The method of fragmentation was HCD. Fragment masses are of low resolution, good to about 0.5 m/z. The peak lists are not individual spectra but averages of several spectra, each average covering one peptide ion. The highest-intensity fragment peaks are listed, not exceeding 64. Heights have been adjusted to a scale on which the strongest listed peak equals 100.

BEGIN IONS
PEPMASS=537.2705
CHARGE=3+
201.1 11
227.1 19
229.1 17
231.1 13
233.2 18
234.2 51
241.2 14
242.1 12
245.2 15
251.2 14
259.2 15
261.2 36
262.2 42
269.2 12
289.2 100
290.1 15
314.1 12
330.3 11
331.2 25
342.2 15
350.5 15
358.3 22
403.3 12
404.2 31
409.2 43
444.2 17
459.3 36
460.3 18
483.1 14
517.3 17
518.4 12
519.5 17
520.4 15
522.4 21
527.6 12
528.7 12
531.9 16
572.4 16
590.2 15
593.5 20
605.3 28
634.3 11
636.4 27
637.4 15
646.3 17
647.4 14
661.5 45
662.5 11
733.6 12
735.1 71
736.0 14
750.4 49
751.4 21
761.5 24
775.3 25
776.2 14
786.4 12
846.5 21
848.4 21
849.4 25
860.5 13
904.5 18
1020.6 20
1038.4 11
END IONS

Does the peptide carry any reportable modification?
None to report.

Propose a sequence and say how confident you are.
NFSLQGNVNNLFDK - 99%

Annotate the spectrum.
234.2 a(2), 245.2 b(2)-17 or y(2)-17, 262.2 y(2) or b(2), 331.2 b(3)-18, 409.2 y(3), 444.2 b(4)-18, 522.4 y(4), 636.4 y(5), 750.4 y(6), 751.4 y(6) 13C, 761.5 b(7), 849.4 y(7), 860.5 b(8), 1020.6 y(9)

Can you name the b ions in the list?
b7 and b8.

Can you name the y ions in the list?
y3, y4, y5, y6, y7 and y9.